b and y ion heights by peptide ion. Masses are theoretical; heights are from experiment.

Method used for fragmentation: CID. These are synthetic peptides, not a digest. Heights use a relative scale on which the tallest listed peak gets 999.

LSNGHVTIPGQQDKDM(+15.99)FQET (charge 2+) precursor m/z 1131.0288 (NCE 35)
1439.611	999 = y12
822.447	596 = b8
1071.500	251 = b19²⁺
608.315	115 = b6
914.392	112 = y7
1653.742	112 = y14
1347.665	87 = b13
1590.787	82 = b15
709.363	80 = b7
1030.971	75 = y18²⁺
1006.978	62 = b18²⁺
786.297	58 = y6
509.247	57 = b5
1104.580	56 = b11
1552.695	51 = y13
973.949	47 = y17²⁺
1029.419	41 = y8
1752.811	40 = y15
942.949	39 = b17²⁺
1475.760	36 = b14
776.851	34 = y13²⁺
1232.638	32 = b12
1342.558	28 = y11
869.415	28 = b16²⁺
1074.487	25 = y19²⁺
976.521	23 = b10
671.271	22 = y5
1157.478	21 = y9
1884.891	17 = b17
945.439	17 = y16²⁺
919.500	17 = b9
674.336	17 = b13²⁺
1737.823	15 = b16
795.897	12 = b15²⁺
1285.536	11 = y10
827.375	9 = y14²⁺
377.167	5 = y3
372.188	5 = b4
524.235	5 = y4
643.272	4 = y10²⁺
720.309	4 = y12²⁺
552.793	3 = b11²⁺
738.384	1 = b14²⁺
1889.870	1 = y16

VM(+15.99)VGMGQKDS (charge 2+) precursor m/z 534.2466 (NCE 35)
481.725	999 = b9²⁺
821.382	728 = y8
722.314	452 = y7
247.111	280 = b2
349.172	146 = y3
346.180	138 = b3
719.321	127 = b7
477.230	100 = y4
665.292	90 = y6
847.416	85 = b8
484.712	73 = y9²⁺
403.201	54 = b4
221.077	40 = y2
968.418	36 = y9
424.212	33 = b8²⁺
411.195	27 = y8²⁺
591.263	22 = b6
962.443	18 = b9
333.150	9 = y6²⁺

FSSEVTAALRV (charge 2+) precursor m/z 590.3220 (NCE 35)
531.783	999 = b10²⁺
630.393	364 = y6
458.309	161 = y4
529.346	154 = y5
550.251	133 = b5
729.462	127 = y7
945.536	109 = y9
274.187	99 = y2
387.271	98 = y3
906.457	72 = b9
473.272	46 = y9²⁺
722.336	43 = b7
235.108	39 = b2
793.373	38 = b8
451.182	37 = b4
651.298	34 = b6
858.504	28 = y8
1032.568	15 = y10
1062.558	8 = b10
322.140	5 = b3
365.235	3 = y7²⁺
265.176	1 = y5²⁺

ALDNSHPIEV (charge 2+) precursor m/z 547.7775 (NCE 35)
489.238	999 = b9²⁺
910.427	468 = y8
848.426	333 = b8
977.469	260 = b9
457.266	198 = y4
638.289	180 = b6
795.400	118 = y7
185.128	104 = b2
512.259	77 = y9²⁺
300.155	63 = b3
247.129	60 = y2
681.357	57 = y6
594.325	49 = y5
735.342	45 = b7
501.230	34 = b5
414.198	31 = b4
455.717	24 = y8²⁺
360.213	21 = y3
368.175	8 = b7²⁺
341.182	6 = y6²⁺
398.203	5 = y7²⁺
1023.511	1 = y9
297.666	1 = y5²⁺

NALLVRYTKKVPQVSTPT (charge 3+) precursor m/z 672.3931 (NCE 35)
900.031	999 = b16²⁺
805.991	131 = b14²⁺
849.507	115 = b15²⁺
948.557	85 = b17²⁺
217.118	83 = y2
643.901	80 = b11²⁺
915.546	69 = y16²⁺
859.004	59 = y15²⁺
756.456	35 = b13²⁺
802.462	28 = y14²⁺
729.378	27 = y7
299.171	25 = b3
530.319	15 = b9²⁺
318.166	15 = y3
1059.631	10 = b9
956.541	9 = y9
951.065	8 = y17²⁺
412.255	8 = b4
828.446	8 = y8
511.324	7 = b5
752.928	7 = y13²⁺
830.488	6 = b7
692.427	5 = b12²⁺
504.266	5 = y5
466.272	4 = b8²⁺
931.536	4 = b8
593.346	3 = y11²⁺
405.198	3 = y4
1286.794	3 = b11
415.748	3 = b7²⁺
334.216	2 = b6²⁺
1187.726	2 = b10
667.425	2 = b6
1084.636	2 = y10
1185.684	1 = y11
478.774	1 = y9²⁺

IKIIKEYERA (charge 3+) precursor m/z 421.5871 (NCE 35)
511.287	999 = y8²⁺
575.335	187 = y9²⁺
398.203	138 = y6²⁺
454.745	103 = y7²⁺
242.186	56 = b2
667.305	56 = y5
538.262	46 = y4
795.400	30 = y6
355.270	26 = b3
246.156	21 = y2
596.449	18 = b5
363.250	17 = b6²⁺
375.199	14 = y3
468.354	10 = b4
298.728	6 = b5²⁺
908.484	4 = y7
334.156	3 = y5²⁺
444.781	2 = b7²⁺
509.303	1 = b8²⁺
587.353	1 = b9²⁺
1021.568	1 = y8
725.492	1 = b6
1017.598	1 = b8
888.555	1 = b7
188.103	1 = y3²⁺

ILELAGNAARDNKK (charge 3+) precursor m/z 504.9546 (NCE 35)
643.844	999 = y12²⁺
487.262	217 = y9²⁺
700.386	213 = y13²⁺
579.323	194 = y11²⁺
227.175	151 = b2
522.781	149 = y10²⁺
356.218	59 = b3
469.302	32 = b4
540.339	31 = b5
389.251	11 = y3
458.752	10 = y8²⁺
683.875	6 = b13²⁺
562.807	4 = b11²⁺
366.212	4 = y6²⁺
401.730	3 = y7²⁺
330.693	3 = y5²⁺
619.828	3 = b12²⁺
147.113	2 = y1
597.361	2 = b6
711.404	1 = b7
731.416	1 = y6
782.441	1 = b8
1124.606	1 = b11
275.208	1 = y2
195.129	1 = y3²⁺
1238.649	1 = b12
853.478	1 = b9
802.453	1 = y7
1009.579	1 = b10
916.496	1 = y8